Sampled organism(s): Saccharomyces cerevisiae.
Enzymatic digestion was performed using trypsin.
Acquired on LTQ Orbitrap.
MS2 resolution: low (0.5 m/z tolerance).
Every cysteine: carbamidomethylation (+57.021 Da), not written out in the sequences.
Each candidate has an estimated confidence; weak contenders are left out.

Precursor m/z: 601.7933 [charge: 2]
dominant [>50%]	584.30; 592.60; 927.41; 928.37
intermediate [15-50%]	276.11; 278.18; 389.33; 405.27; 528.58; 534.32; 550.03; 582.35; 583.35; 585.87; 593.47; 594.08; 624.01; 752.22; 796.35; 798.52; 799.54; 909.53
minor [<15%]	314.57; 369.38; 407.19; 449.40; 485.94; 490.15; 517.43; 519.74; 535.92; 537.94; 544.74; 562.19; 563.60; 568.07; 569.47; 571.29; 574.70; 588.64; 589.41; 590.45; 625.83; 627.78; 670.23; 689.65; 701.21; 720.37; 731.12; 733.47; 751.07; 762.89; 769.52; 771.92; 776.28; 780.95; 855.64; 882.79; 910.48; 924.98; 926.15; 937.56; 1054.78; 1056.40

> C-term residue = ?
K (lysine).

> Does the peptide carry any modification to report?
No, none to report.

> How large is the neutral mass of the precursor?
That works out to 1201.572 Da: (m/z − 1.00728) × 2.

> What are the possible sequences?
FKEYIDEMK [99%]

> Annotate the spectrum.
278.18 y2 | 407.19 y3 | 798.52 y6 | 927.41 y7 | 276.11 b2 | 405.27 b3 | 796.35 b6 | 1056.40 b8 | 592.60 parent-H2O(2+) | 928.37 y7+i

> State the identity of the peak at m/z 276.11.
The peak at m/z 276.11 is assigned to b2, which represents the first 2 residues (FK), charge 1+.

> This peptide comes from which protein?
SIT4-associating protein SAP190 (SAP190, P36123), residues 721 to 729.